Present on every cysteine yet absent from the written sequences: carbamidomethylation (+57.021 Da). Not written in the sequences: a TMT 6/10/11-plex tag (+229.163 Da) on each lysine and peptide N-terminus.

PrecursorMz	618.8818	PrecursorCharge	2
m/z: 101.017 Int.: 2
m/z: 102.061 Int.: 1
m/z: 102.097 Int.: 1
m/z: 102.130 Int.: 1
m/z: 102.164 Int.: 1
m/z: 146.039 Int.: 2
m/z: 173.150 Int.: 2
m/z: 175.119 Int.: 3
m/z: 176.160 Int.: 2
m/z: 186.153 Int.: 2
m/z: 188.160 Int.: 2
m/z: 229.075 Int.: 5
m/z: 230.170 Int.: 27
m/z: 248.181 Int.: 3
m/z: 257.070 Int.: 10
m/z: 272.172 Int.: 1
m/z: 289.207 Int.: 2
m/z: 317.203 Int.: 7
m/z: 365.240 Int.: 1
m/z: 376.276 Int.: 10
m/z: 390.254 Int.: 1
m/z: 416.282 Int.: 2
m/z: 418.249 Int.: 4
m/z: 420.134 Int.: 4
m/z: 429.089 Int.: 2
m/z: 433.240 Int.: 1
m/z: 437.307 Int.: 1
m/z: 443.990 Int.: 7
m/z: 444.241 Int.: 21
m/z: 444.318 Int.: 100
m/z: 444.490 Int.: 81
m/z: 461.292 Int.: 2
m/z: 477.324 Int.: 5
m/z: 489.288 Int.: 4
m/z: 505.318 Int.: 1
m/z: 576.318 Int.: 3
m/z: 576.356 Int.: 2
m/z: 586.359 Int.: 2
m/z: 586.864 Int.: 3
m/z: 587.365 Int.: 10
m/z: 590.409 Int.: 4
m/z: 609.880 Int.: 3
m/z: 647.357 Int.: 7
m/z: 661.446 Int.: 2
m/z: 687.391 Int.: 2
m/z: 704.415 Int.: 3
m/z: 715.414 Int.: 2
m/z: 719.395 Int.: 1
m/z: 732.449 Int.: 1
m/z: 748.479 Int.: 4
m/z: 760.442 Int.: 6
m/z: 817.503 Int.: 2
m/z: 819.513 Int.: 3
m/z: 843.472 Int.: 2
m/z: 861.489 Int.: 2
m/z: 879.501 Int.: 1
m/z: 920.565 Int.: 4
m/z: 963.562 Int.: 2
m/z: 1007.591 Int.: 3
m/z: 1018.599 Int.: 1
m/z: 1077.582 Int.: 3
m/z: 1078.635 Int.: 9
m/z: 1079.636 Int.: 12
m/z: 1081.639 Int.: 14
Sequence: STASALTK 99%
Modifications: only the fixed ones
Theoretical neutral mass: 1235.7491 Da
Precursor mass error: -0.0 ppm
Bonds covered: 7 of 7
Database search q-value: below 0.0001
Order not fixed by the main ion series: none
Labelled peaks: 230.170 is tag ion; 289.207 is a1; 317.203 is b1; 376.276 is y1; 390.254 is a2; 418.249 is b2; 461.292 is a3; 477.324 is y2; 489.288 is b3; 576.318 is b4; 590.409 is y3; 609.880 is precursor-H2O++; 647.357 is b5; 661.446 is y4; 732.449 is a6; 748.479 is y5; 760.442 is b6; 819.513 is y6; 843.472 is b7-H2O; 861.489 is b7; 920.565 is y7

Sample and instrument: Material from Rattus norvegicus was analysed. The sample: strain: INS-1E; material: cell lysate; medium: Krebs-Ringer bicarbonate HEPES buffer; multiplexed conditions: high glucose 16.7 mM and low glucose 2.5 mM at 5, 30 and 60 min. The proteins were cleaved with trypsin. Spectrometer: LTQ Orbitrap Elite.